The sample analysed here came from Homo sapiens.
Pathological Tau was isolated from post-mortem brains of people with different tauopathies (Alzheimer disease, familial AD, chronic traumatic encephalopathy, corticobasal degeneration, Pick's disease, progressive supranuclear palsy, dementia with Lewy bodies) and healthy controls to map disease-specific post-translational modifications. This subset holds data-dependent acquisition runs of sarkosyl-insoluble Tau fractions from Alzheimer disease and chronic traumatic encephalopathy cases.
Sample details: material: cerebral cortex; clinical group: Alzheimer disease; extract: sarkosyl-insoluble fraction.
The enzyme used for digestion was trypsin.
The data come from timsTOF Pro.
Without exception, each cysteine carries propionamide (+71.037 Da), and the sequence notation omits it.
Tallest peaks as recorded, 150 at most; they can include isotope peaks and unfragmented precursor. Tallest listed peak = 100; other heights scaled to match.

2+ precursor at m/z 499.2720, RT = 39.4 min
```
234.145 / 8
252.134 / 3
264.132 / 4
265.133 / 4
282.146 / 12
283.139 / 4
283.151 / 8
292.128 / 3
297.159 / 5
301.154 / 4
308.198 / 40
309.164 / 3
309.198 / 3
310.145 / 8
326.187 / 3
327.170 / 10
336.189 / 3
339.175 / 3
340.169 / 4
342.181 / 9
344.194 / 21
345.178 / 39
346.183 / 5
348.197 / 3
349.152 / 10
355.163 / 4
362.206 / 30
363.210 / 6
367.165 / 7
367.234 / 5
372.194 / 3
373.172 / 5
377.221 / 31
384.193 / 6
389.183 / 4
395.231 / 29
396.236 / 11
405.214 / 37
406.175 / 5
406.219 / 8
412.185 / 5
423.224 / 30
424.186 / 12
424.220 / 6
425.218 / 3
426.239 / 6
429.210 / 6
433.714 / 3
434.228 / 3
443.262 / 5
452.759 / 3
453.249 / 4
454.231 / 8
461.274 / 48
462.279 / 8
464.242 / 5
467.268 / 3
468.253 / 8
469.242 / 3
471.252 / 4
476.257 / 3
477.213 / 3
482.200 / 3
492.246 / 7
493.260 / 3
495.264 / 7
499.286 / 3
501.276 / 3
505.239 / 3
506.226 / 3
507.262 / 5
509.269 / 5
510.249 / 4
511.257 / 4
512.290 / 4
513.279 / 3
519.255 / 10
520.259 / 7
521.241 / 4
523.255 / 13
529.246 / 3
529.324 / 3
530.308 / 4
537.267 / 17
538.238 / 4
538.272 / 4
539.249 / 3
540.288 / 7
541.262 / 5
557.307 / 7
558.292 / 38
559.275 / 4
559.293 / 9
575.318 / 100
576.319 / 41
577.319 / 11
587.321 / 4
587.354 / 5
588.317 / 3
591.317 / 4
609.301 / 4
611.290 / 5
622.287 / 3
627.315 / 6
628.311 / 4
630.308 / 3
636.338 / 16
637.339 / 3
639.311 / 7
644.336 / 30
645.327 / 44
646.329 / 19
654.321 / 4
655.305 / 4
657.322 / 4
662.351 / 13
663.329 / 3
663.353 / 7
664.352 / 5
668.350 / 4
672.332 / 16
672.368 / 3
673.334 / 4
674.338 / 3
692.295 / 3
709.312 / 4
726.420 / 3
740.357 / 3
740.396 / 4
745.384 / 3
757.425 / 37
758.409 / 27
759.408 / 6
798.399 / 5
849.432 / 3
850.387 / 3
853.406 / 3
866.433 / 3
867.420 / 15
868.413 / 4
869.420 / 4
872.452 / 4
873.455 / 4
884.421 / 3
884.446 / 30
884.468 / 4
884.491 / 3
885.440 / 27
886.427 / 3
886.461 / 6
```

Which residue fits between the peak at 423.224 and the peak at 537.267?
Observed difference: 114.043. Matching residue: asparagine (N). Residue mass: 114.043.

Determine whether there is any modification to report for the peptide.
No modifications to list.

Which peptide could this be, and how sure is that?
1. LPDPNVVFP, probability 0.95

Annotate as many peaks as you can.
ion	m/z
y3	362.206
y4	461.274
y5	575.318
y6	672.368
y8	884.446
b4	423.224
b5	537.267
b6	636.338
y3-H2O	344.194
y4-H2O	443.262
y5-NH3	558.292
y8-H2O	866.433
y8-NH3	867.420
b4-H2O	405.214
b5-H2O	519.255
a4	395.231
a5	509.269
int. PNVVF	557.307
y3 isotope	363.210
a4 isotope	396.236
b4-H2O isotope	406.219
y4 isotope	462.279
b5-H2O isotope	520.259
b5 isotope	538.272
y5-NH3 isotope	559.293
y5 isotope	576.319
y5 2nd isotope	577.319
b6 isotope	637.339